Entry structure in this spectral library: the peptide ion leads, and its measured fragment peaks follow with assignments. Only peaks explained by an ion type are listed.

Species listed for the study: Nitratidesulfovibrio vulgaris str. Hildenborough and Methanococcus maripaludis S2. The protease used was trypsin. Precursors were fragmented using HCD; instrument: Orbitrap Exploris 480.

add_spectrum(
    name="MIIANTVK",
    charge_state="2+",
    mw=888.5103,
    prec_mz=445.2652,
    ms2=[(104.053, 237, "imm M"), (129.103, 79, "y1-H2O"), (147.113, 59, "y1"), (217.138, 999, "a2"), (245.133, 190, "b2"), (246.183, 40, "y2"), (287.137, 35, "internal ANT"), (347.233, 45, "y3"), (386.206, 32, "internal ANTV"), (400.221, 77, "internal IANT"), (461.274, 84, "y4"), (532.311, 305, "y5"), (627.388, 40, "y6-H2O"), (628.371, 27, "y6-NH3"), (645.396, 986, "y6"), (758.481, 206, "y7")]
)
Assignment confidence: 99%

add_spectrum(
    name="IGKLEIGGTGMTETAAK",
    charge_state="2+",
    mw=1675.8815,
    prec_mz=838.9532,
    ms2=[(129.103, 590, "y1-H2O"), (147.113, 113, "y1"), (186.124, 291, "internal GK"), (218.151, 90, "y2"), (243.135, 64, "internal LE"), (289.188, 65, "y3"), (299.209, 263, "b3"), (356.219, 71, "internal LEI"), (384.297, 48, "a4"), (390.236, 133, "y4"), (394.283, 196, "b4-H2O"), (412.293, 447, "b4"), (428.252, 98, "internal GKLE"), (513.343, 67, "a5"), (519.285, 53, "y5"), (523.326, 64, "b5-H2O"), (541.336, 507, "b5"), (620.328, 81, "y6"), (626.430, 78, "a6"), (654.422, 392, "b6"), (711.445, 84, "b7"), (753.900, 141, "y15++"), (754.400, 193, "y15++ isotope"), (782.409, 120, "y16++"), (782.912, 136, "y16++ isotope"), (808.393, 126, "y8"), (829.945, 106, "p-H2O++"), (830.439, 224, "p-NH3++"), (909.438, 79, "y9"), (966.460, 235, "y10"), (1005.470, 46, "y11-H2O"), (1023.482, 999, "y11"), (1136.565, 490, "y12"), (1247.610, 58, "y13-H2O"), (1265.609, 415, "y13"), (1378.698, 223, "y14"), (1379.696, 223, "y14 isotope")]
)
Assignment confidence: 99%